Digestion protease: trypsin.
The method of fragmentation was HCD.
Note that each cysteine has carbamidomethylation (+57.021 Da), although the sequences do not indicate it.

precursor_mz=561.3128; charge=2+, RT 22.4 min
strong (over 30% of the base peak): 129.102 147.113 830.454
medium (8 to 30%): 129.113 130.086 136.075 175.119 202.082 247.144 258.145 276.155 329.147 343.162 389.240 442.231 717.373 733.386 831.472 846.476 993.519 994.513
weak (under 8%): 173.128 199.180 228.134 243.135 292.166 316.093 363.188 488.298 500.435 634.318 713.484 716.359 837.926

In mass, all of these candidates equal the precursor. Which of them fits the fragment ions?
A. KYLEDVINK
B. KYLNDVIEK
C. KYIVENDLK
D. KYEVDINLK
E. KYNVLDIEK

The answer is B, KYLNDVIEK. Matches among the b and y ions: 5 for A, 11 for B, 5 for C, 4 for D and 8 for E.

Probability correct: 0.99
Assignments: 147.113: y(1), 276.155: y(2), 389.240: y(3), 488.298: y(4), 717.373: y(6), 830.454: y(7), 993.519: y(8), 292.166: b(2), 634.318: b(5), 733.386: b(6), 846.476: b(7), 129.102: y(1)-H2O, 130.086: y(1)-NH3, 258.145: y(2)-H2O, 716.359: b(6)-NH3, 228.134: int. LN, 243.135: int. IE, 329.147: int. NDV, 343.162: int. LND, 442.231: int. LNDV, 136.075: immonium Y